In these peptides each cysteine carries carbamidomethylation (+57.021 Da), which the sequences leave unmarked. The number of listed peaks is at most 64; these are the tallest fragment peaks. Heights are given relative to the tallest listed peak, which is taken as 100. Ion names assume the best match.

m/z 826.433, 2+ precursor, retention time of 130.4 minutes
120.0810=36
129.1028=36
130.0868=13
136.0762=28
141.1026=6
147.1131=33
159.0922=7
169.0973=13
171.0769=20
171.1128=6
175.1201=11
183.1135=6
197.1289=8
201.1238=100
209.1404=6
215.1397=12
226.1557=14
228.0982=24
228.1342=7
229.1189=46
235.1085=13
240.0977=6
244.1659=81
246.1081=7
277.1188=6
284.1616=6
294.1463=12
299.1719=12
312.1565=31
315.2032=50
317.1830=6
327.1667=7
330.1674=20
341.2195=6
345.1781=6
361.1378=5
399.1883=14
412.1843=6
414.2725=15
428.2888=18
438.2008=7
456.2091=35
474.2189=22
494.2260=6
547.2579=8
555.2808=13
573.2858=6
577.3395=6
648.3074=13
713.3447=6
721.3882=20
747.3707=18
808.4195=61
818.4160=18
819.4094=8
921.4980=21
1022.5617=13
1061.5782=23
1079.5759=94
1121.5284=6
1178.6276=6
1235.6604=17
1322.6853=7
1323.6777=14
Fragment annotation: 147.1131 (y1+) | 244.1659 (y2+) | 315.2032 (y3+) | 414.2725 (y4+) | 577.3395 (y5+) | 721.3882 (y7+) | 808.4195 (y8+) | 921.4980 (y9+) | 1022.5617 (y10+) | 1079.5759 (y11+) | 1178.6276 (y12+) | 1235.6604 (y13+) | 1322.6853 (y14+) | 229.1189 (b2+) | 330.1674 (b3+) | 474.2189 (b5+) | 573.2858 (b6+) | 129.1028 (y1-H2O+) | 130.0868 (y1-NH3+) | 226.1557 (y2-H2O+) | 1061.5782 (y11-H2O+) | 312.1565 (b3-H2O+) | 399.1883 (b4-H2O+) | 456.2091 (b5-H2O+) | 555.2808 (b6-H2O+) | 713.3447 (b8-H2O+) | 201.1238 (a2+) | 141.1026 (internal AP-CO) | 169.0973 (internal AP) | 171.1128 (internal VA) | 197.1289 (internal LT-H2O) | 215.1397 (internal LT) | 228.0982 (internal TSG-H2O) | 246.1081 (internal TSG) | 345.1781 (internal TSGV) | 136.0762 (Y immonium)
Putative peptide: DLTSGVGTLSGSYVAPK
Reliability: 0.99
PTMs: none
Formula: C72H118N18O26
Theoretical neutral mass: 1650.8465 Da
Explained intensity: 76%
Bond coverage: 14 of 16
Order taken from the database: D1-L2, G11-S12

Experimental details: The sample analysed here came from Homo sapiens. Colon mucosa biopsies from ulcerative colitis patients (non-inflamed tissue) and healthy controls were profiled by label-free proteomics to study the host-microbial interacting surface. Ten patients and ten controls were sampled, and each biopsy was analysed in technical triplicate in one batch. Sample conditions: material: colon mucosa biopsy (sigmoid); clinical group: healthy control; method: nanoLC C18, Q Exactive Plus, positive DDA, label-free. Note that fragmentation was by HCD.